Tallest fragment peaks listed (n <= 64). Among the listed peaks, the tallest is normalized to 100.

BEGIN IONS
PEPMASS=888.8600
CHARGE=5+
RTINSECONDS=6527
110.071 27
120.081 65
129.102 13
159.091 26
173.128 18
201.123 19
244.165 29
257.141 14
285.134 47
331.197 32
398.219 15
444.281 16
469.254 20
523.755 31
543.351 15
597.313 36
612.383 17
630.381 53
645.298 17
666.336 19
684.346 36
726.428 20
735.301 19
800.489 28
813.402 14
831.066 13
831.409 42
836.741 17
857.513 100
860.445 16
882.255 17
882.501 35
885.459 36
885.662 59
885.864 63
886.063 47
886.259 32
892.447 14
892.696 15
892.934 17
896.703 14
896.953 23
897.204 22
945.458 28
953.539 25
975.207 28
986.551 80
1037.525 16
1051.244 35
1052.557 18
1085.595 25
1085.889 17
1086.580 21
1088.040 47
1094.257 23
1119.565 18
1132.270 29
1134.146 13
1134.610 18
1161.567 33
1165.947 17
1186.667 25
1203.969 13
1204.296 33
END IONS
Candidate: HFLAQSFNTNEDIAEKLQSPDDERKQIVTVEGGLSVISPK
Assignment confidence: very high, 99%
Runners-up: none
Elemental formula: C194H311N53O66
Theoretical neutral mass: 4439.2609 Da
Mass error: +0.6 ppm
Intensity explained: 70%
Bond coverage: 21 of 39
Order not fixed by the main ion series: H1-F2, D12-I13, A14-P20, D21-V28, T29-V30, G33-L34, P39-K40
Labelled peaks: imm. H at 110.071; imm. F at 120.081; y(1)-H2O at 129.102; int(VT-CO) at 173.128; int(VT) at 201.123; y(2) at 244.165; a(2) at 257.141; b(2) at 285.134; y(3) at 331.197; b(3) at 398.219; y(4) at 444.281; b(4) at 469.254; b(9)^2 at 523.755; y(5) at 543.351; b(5) at 597.313; y(6) at 630.381; b(11)^2 at 645.298; b(6)-H2O at 666.336; b(6) at 684.346; y(8) at 800.489; b(7)-H2O at 813.402; b(7) at 831.409; y(9) at 857.513; precursor-NH3^5 at 885.459; precursor-NH3^5 M+1 at 885.662; precursor-NH3^5 M+2 at 885.864; precursor-NH3^5 M+3 at 886.063; b(8) at 945.458; y(27)^3 at 975.207; y(10) at 986.551; y(29)^3 at 1051.244; y(20)^2 at 1085.595; y(30)^3 at 1094.257; y(31)^3 at 1132.270; y(32)^3 at 1165.947; y(12) at 1186.667; y(33)^3 at 1203.969; y(33)^3 M+1 at 1204.296

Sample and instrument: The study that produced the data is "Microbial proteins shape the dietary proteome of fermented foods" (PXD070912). Experimental condition: material: tempeh; extract: SDS lysate, S-Trap tryptic peptides. Proteins were digested with trypsin. Setup: Orbitrap Exploris 480, HCD.